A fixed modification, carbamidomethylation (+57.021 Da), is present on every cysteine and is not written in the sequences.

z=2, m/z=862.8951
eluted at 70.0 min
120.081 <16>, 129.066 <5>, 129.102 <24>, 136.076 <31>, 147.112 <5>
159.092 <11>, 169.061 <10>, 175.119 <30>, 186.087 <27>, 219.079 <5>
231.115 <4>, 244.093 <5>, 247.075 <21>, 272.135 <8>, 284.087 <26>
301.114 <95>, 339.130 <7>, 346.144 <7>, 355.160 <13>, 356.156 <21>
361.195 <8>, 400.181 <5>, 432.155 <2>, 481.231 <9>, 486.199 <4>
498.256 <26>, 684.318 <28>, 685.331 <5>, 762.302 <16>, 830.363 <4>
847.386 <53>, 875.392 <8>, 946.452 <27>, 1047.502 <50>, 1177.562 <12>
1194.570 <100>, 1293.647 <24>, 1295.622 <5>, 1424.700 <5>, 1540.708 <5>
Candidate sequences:
1. GQDMVFTVYGEHWR	high
Mods: none; Precursor mass error: -1.2 ppm; Matched intensity: 83%; Cleavages seen: 11 of 13; Order not shown by the fragments: G1-Q2, G10-E11
Peak assignments: 1194.570: y9+; 301.114: b3+; 847.386: y6+; 1047.502: y8+; 136.076: immonium Y; 175.119: y1+; 684.318: y5+; 946.452: y7+; 186.087: b2+; 498.256: y3+; 284.087: b3-NH3+; 1293.647: y10+; 247.075: int DM; 120.081: immonium F; 762.302: b7-NH3+; 159.092: immonium W; 169.061: b2-NH3+; 481.231: y3-NH3+; 361.195: y2+; 346.144: int DMV; 244.093: int QD; 219.079: int DM-CO; 830.363: y6-NH3+; 231.115: int MV; 432.155: b4+

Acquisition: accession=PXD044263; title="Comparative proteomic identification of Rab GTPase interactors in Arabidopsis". The sample material stems from Arabidopsis thaliana. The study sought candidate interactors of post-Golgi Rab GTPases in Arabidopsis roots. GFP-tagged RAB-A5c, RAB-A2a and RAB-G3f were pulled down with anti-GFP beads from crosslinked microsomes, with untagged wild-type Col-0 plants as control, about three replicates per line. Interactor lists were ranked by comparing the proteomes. Recorded for this sample: strain: Col-0; material: roots; treatment: naphthyl acetic acid; dose: 5 µM; time: 3 days after treatment (17 days growth); medium: 0.3x Murashige and Skoog, 1% sucrose, liquid; extract: anti-GFP co-immunoprecipitation of crosslinked microsomes. Digestion of the proteins employed trypsin. The data come from Q Exactive.